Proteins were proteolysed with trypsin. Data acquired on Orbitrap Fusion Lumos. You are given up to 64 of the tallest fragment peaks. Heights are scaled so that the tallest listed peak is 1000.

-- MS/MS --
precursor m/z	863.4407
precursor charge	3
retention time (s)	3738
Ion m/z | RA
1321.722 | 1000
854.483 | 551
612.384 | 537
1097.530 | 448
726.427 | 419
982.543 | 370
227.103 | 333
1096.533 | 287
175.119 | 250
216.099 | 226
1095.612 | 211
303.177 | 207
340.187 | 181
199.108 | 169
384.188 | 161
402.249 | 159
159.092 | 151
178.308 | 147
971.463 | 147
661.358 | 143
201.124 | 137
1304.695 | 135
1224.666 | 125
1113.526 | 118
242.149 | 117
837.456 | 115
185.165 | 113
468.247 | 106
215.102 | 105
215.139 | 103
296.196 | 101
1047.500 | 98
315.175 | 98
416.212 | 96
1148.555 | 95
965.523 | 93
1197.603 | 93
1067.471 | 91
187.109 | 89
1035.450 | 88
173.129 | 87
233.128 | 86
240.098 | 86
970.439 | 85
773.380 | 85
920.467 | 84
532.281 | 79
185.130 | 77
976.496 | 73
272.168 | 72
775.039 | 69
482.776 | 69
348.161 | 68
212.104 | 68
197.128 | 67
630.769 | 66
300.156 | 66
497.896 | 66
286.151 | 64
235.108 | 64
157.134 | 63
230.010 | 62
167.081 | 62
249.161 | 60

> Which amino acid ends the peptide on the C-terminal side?
Residue: arginine (R).

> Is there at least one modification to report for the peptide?
Yes, oxidation on M10.

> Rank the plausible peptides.
SGALSVEEFM[Oxidation]SLPELQQNPLVQR
Reliability: confident
Alternative assignments: none in contention

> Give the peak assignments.
m/z 157.134: internal AL-CO
m/z 173.129: internal LS-CO
m/z 175.119: y1
m/z 185.130: internal AL
m/z 187.109: internal SV
m/z 199.108: internal PE-CO
m/z 201.124: internal LS
m/z 212.104: internal NP
m/z 216.099: b3
m/z 227.103: internal PE
m/z 242.149: internal LQ
m/z 286.151: y2-NH3
m/z 303.177: y2
m/z 340.187: internal LPE
m/z 348.161: internal M[Oxidation]SL
m/z 402.249: y3
m/z 416.212: b5
m/z 468.247: internal PELQ
m/z 612.384: y5
m/z 661.358: y11 2+
m/z 726.427: y6
m/z 773.380: b8
m/z 837.456: y7-NH3
m/z 854.483: y7
m/z 965.523: y8-NH3
m/z 982.543: y8
m/z 1067.471: b10
m/z 1095.612: y9
m/z 1224.666: y10
m/z 1304.695: y11-NH3
m/z 1321.722: y11

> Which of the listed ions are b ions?
b3, b5, b8 and b10.

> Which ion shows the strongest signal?
Ion: y11. m/z: 1321.722. Corresponds to the last 11 residues (PELQQNPLVQR), charge 1+.

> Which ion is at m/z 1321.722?
Peak at m/z 1321.722, assigned y11: the last 11 residues (PELQQNPLVQR), charge 1+.